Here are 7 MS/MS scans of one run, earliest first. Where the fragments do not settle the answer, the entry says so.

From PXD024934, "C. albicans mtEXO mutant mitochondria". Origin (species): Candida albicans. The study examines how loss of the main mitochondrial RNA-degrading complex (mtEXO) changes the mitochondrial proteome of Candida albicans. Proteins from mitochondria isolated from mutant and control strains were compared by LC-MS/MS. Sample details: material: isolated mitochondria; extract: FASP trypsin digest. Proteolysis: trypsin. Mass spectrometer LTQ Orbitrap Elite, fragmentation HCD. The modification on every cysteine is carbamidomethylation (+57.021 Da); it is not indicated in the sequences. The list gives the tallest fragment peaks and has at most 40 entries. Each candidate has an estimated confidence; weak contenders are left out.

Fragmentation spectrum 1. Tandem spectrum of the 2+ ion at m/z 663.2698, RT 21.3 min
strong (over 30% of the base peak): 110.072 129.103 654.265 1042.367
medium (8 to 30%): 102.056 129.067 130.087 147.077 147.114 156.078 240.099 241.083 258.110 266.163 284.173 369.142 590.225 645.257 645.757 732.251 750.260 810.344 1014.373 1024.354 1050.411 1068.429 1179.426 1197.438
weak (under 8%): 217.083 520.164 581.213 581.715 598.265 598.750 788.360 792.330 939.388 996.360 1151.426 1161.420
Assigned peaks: 110.07 = imm H, 1042.37 = b8, 654.27 = precursor-H2O²⁺, 129.10 = y1-H2O, 147.11 = y1, 240.10 = b2-H2O, 284.17 = y2, 130.09 = y1-NH3, 102.06 = a1, 750.26 = b6, 1068.43 = y8, 1014.37 = a8, 266.16 = y2-H2O, 1179.43 = b9, 1024.35 = b8-H2O, 258.11 = b2, 241.08 = b2-NH3, 1050.41 = y8-H2O, 732.25 = b6-H2O, 369.14 = b3-H2O, 581.72 = b9-H2O²⁺+i, 1151.43 = a9, 581.21 = b9-H2O²⁺, 788.36 = y6, 939.39 = y7, 598.75 = y9²⁺, 1161.42 = b9-H2O, 520.16 = b4-H2O
Putative peptide: EQEEPDYEHK with a sodium ion in place of a proton (+21.982 Da) (unlocalised) (0.90)
From protein: Cytochrome b-c1 complex subunit 6, mitochondrial (QCR6, A0A1D8PJT8); Position in protein: 96-105

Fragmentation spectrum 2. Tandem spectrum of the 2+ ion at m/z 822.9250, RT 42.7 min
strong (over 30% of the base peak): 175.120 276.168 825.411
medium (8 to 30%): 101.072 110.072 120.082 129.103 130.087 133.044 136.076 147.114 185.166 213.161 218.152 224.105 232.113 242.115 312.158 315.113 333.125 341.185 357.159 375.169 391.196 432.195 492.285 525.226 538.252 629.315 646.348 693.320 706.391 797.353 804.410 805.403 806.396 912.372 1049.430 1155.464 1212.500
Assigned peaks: 110.07 = imm H, 129.10 = y1-H2O, 147.11 = y1, 213.16 = b2, 185.17 = a2, 646.35 = y6, 136.08 = imm Y, 101.07 = imm Q, 629.32 = y6-NH3, 130.09 = y1-NH3
Putative peptide: VLAQATNYHPSDVTK at M+1 (0.40)

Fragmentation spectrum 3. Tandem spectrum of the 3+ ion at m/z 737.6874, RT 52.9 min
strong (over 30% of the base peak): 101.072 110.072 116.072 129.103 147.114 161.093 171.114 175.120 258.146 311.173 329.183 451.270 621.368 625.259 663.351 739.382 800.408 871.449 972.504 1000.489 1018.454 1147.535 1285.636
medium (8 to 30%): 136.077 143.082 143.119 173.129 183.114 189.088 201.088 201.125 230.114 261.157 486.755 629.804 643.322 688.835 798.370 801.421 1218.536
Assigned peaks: 258.15 = a3, 129.10 = y1-H2O, 972.50 = y8, 101.07 = imm Q, 1285.64 = y11, 110.07 = imm H, 625.26 = internal-PSSESH, 161.09 = a2, 147.11 = y1, 486.76 = y8²⁺, 189.09 = b2, 643.32 = y11²⁺
Putative peptide: STPSSESHIPSEPELTQEQK (0.60)

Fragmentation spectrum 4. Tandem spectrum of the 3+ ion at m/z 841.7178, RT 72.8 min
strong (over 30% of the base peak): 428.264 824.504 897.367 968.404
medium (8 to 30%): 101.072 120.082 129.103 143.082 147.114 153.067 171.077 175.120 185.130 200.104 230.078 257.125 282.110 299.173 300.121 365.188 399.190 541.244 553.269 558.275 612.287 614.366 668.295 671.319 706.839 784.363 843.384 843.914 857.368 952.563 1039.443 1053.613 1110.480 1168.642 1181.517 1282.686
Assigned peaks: 897.37 = y9, 968.40 = y10, 1039.44 = y11, 299.17 = b3, 1110.48 = y12, 101.07 = imm Q, 147.11 = y1, 230.08 = internal-GGD, 612.29 = b7-NH3, 129.10 = y1-H2O, 185.13 = b2, 200.10 = internal-GAA, 257.13 = internal-GAAG, 541.24 = b6-NH3, 365.19 = y3, 1181.52 = y13, 553.27 = y5, 558.28 = b6, 668.30 = y6
Putative peptide: LANMGAAGVNDAQQAAAAGGDDSTSMK at M+1 (0.90)
Chemical formula: C99H164N32O41S2; Calculated mass: 2521.1173 Da; From protein: Acetyl-CoA carboxylase (ACC1, A0A1D8PRR7); Position in protein: 1172-1198

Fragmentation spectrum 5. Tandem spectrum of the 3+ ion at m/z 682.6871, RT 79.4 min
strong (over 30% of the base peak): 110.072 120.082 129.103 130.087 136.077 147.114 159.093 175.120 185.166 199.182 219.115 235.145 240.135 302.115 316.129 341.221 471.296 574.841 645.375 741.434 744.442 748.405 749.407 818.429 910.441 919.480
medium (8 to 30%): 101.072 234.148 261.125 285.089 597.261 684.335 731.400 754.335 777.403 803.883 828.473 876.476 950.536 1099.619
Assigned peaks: 129.10 = y1-H2O, 147.11 = y1, 199.18 = a2, 910.44 = y16²⁺, 130.09 = y1-NH3, 341.22 = b3, 803.88 = y14²⁺
Putative peptide: IINVVGEPIDDRGPIECK and a sodium ion in place of a proton (+21.982 Da), position not fixed by the fragments (0.40)

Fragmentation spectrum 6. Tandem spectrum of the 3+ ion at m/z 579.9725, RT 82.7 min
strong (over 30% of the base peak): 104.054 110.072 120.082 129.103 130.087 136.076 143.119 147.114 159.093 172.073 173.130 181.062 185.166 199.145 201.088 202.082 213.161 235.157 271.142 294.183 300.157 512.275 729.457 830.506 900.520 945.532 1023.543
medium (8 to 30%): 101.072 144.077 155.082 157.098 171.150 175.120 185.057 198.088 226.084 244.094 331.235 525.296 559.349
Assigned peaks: 110.07 = imm H, 147.11 = y1, 129.10 = y1-H2O, 172.07 = b2, 1023.54 = y8, 271.14 = b3, 130.09 = y1-NH3, 104.05 = imm M, 512.28 = y8²⁺, 159.09 = imm W, 101.07 = imm Q, 144.08 = a2
Putative peptide: NGVMAAGIPSWQLQHK at M+1 (0.80)

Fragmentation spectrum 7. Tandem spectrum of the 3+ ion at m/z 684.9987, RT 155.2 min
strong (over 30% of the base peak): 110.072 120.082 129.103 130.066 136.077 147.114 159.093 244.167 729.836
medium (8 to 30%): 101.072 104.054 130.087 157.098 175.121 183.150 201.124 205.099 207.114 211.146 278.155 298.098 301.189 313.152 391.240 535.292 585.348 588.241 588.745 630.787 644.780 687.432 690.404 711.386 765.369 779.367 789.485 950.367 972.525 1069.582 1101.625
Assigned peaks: 120.08 = imm F, 159.09 = imm W, 147.11 = y1, 129.10 = y1-H2O, 205.10 = b2, 101.07 = imm Q, 278.16 = y2, 130.09 = y1-NH3, 1101.63 = y9, 690.40 = y5, 391.24 = y3, 950.37 = b9, 313.15 = internal-PSQ, 104.05 = imm M, 711.39 = internal-PSQVWL
Putative peptide: FGAGDSNWDPSQVWLIMK at M+2 (0.90)
Chemical formula: C94H135N23O27S; Calculated mass: 2049.9618 Da